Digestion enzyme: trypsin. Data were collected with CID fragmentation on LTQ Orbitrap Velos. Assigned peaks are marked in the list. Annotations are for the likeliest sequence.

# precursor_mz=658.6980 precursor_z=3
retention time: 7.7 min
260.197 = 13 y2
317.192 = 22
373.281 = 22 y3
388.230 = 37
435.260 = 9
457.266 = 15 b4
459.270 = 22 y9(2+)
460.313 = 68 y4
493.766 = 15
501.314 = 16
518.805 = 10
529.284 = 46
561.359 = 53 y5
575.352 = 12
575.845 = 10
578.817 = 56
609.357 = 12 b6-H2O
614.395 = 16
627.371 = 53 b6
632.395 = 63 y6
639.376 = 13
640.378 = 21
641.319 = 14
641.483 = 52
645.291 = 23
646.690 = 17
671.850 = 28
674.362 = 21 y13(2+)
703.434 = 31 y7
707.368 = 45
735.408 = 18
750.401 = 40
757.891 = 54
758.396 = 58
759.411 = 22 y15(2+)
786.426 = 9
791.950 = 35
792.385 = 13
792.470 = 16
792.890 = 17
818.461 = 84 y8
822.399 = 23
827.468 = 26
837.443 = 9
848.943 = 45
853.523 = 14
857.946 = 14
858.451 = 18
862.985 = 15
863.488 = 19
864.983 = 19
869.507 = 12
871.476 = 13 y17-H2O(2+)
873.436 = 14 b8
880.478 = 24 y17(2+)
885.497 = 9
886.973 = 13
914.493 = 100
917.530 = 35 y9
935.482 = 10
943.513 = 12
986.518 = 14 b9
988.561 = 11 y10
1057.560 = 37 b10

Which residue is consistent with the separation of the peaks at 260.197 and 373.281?
Gap of 113.084 observed, consistent with residue mass 113.084 for leucine or isoleucine (L/I).

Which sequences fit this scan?
- LTELGIMDLAVDAATSLLK: 99%